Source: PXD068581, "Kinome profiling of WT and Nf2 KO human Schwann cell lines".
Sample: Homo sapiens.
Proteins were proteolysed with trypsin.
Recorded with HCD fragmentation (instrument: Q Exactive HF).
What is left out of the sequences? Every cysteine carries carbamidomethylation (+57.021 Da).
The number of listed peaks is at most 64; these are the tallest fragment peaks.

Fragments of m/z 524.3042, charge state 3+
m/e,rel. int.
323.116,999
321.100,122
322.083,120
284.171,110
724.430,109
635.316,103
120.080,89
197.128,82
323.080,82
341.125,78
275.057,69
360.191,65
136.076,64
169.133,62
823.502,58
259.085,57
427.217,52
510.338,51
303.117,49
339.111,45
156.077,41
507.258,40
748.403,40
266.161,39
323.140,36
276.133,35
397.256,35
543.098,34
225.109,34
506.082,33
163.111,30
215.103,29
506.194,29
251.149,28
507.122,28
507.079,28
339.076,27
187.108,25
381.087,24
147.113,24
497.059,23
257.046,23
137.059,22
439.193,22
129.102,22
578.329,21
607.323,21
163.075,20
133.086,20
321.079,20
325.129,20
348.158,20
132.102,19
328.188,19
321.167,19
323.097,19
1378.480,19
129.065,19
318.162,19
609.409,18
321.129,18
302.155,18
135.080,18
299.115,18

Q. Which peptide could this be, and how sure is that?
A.
#1 PVYFQLVDVLLHK (99%)

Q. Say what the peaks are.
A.
147.113 y1
284.171 y2
397.256 y3
510.338 y4
609.409 y5
724.430 y6
823.502 y7
197.128 b2
360.191 b3
507.258 b4
635.316 b5
748.403 b6
129.102 y1-H2O
266.161 y2-H2O
169.133 a2
607.323 a5
328.188 int. LVD
439.193 int. YFQ
120.080 imm. F
136.076 imm. Y

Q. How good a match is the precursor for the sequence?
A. Computed m/z 524.3046, giving -0.7 ppm error.

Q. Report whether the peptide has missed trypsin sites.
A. There are none.

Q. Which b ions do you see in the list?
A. b2, b3, b4, b5 and b6.